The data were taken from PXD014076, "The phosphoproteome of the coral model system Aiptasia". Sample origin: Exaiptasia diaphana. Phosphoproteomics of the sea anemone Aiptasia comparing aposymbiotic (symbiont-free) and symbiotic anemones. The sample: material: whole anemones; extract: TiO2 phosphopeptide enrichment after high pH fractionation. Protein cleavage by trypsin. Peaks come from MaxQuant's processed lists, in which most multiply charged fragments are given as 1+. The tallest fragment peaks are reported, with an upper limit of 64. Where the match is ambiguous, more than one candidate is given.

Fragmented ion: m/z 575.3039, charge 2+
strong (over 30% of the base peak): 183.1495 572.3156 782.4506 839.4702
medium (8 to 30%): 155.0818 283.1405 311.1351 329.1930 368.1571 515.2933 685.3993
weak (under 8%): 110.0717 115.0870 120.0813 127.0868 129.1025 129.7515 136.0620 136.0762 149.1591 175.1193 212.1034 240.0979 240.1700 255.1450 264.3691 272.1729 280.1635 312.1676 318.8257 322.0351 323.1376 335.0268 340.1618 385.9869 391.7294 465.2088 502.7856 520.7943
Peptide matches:
* (-17.03)-QGAAGPIGSVGPR	99%
Modifications: cyclisation to pyroglutamate on the N-terminus
Elemental formula: C49H80N16O16
Calculated mass: 1148.5938 Da
Intensity explained: 80%
Bonds covered: 9 of 12
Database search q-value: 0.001
Protein match: Fibrillar collagen NC1 domain-containing protein (A0A913YIW6)
Protein positions: 417-429
Protein's organism: Exaiptasia diaphana
Interpreted peaks: 175.1193 y1+, 272.1729 y2+, 329.1930 y3+, 515.2933 y5+, 572.3156 y6+, 685.3993 y7+, 782.4506 y8+, 391.7294 y8++, 839.4702 y9+, 240.0979 b3+, 311.1351 b4+, 368.1571 b5+, 465.2088 b6+, 255.1450 y2-NH3+, 312.1676 y3-NH3+, 212.1034 a3+, 283.1405 a4+, 340.1618 a5+, 127.0868 internal GP-CO, 155.0818 internal GP